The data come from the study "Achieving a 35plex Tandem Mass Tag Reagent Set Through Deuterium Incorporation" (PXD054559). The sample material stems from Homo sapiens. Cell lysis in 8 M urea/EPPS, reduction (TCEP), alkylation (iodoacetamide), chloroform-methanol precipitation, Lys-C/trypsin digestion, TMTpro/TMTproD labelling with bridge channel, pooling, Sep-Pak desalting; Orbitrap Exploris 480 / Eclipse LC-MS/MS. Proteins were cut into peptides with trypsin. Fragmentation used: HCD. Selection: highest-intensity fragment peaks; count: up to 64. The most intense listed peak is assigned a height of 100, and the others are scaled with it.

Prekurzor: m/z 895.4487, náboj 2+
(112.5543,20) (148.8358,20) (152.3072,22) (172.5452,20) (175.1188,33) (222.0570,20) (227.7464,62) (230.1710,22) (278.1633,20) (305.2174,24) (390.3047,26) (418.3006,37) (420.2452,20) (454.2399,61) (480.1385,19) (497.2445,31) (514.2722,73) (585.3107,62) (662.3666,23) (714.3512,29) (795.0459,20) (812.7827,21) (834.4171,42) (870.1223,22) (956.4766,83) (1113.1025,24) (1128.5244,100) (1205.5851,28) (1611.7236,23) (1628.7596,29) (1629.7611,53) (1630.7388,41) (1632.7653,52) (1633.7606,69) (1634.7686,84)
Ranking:
* [TMTpro]-LEDGDIEEAPGAGGR: near certain, 99%
Matched intensity: 42%; Taxon: Homo sapiens; Neutral mass: 1788.883 Da; Order taken from the database: E2-D3, G4-D5, I6-E7, P10-G14
Marked peaks: 175.1188: y1 +R; 514.2722: y6; 585.3107: y7 +A; 714.3512: y8 +E; 956.4766: y10 +IE; 1128.5244: y12 +GD; 418.3006: b1 +[TMTpro]-L; 662.3666: b3 +ED; 834.4171: b5 +GD; 1205.5851: b8 +IEE; 497.2445: y6-NH3; 390.3047: a1